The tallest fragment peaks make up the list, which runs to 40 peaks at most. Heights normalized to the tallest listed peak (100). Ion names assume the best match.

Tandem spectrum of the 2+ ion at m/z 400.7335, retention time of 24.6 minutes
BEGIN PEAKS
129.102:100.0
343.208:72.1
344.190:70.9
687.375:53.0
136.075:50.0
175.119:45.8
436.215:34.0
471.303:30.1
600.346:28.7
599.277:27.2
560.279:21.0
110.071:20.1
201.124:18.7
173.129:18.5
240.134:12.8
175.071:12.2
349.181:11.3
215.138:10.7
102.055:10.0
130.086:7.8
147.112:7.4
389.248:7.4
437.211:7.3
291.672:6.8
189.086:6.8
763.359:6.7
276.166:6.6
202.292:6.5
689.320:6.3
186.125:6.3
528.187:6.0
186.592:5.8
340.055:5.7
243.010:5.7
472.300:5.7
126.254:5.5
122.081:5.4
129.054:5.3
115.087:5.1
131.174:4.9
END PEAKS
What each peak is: imm E (102.055) | a2 (173.129) | y1 (175.119) | b2 (201.124) | y5-H2O(2+) (291.672) | y3 (343.208) | y6(2+) (344.190) | y4 (471.303) | y5 (600.346) | y6 (687.375)
Putative peptide: LSEKPAR
Estimated probability: 0.99
Runners-up: n/a
Modifications: none | Chemical formula: C34H61N11O11 | Monoisotopic mass: 799.4552 Da | From protein: Lamina-associated polypeptide 2, isoforms alpha/zeta (Tmpo, Q61033) | Protein positions: 430-436 | Taxon: Mus musculus | Order not shown by the fragments: P5-A6

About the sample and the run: The sample was prepared from Mus musculus. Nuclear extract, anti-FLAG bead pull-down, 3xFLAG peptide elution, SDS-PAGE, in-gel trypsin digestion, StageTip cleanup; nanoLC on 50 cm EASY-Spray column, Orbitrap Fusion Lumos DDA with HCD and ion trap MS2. The sample: strain: E14 embryonic stem cells; material: nuclear extract; genotype: endogenous N-terminal FLAG-HA-tagged Kat6b; treatment: FLAG affinity purification, bait KAT6B; extract: anti-FLAG pull-down eluate, in-gel trypsin digest. Peptides were generated by digestion with trypsin. Acquired on Orbitrap Fusion Lumos with HCD.